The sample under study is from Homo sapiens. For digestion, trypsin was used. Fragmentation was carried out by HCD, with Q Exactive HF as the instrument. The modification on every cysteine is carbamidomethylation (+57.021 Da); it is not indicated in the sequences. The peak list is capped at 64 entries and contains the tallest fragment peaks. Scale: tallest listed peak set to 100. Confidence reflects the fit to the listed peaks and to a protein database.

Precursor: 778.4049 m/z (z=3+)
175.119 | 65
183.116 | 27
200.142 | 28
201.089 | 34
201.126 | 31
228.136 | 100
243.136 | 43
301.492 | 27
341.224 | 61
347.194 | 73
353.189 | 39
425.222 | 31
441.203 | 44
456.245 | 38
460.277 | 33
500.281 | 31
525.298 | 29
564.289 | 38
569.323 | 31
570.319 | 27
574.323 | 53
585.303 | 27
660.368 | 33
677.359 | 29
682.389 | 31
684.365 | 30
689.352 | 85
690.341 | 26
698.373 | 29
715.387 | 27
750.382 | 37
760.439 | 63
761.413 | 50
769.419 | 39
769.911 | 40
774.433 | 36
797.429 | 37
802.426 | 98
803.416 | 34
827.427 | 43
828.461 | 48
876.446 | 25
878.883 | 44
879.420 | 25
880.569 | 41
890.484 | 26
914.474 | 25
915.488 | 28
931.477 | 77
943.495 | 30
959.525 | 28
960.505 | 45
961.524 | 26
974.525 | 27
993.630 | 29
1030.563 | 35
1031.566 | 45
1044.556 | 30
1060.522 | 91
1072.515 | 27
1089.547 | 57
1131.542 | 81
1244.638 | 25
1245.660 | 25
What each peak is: y3+ +AEK at 347.194; y4+ +I at 460.277; y5+ +N at 574.323; y6+ +D at 689.352; y7+ +L at 802.426; y8+ +Q(+0.98) at 931.477; y9+ +E at 1060.522; y10+ +A at 1131.542; y11+ +L at 1244.638; b2+ +LN at 228.136; b3+ +L at 341.224; b5+ +LD at 569.323; b7+ +LD at 797.429; b8+ +Y at 960.505; b9+ +E at 1089.547; b8-NH3+ at 943.495; b9-NH3+ at 1072.515; a2+ at 200.142; int(NLLD) at 456.245
Candidates:
  LNLLDLDYELAEQ(+0.98)LDNIAEK (95%)
Modifications: deamidation on Q13
Calculated monoisotopic mass: 2332.1686 Da
Protein match: Collagen alpha-3(VI) chain (COL6A3, P12111)
Location: 2008-2027
Organism: Homo sapiens
Precursor neutral mass: 2332.193 Da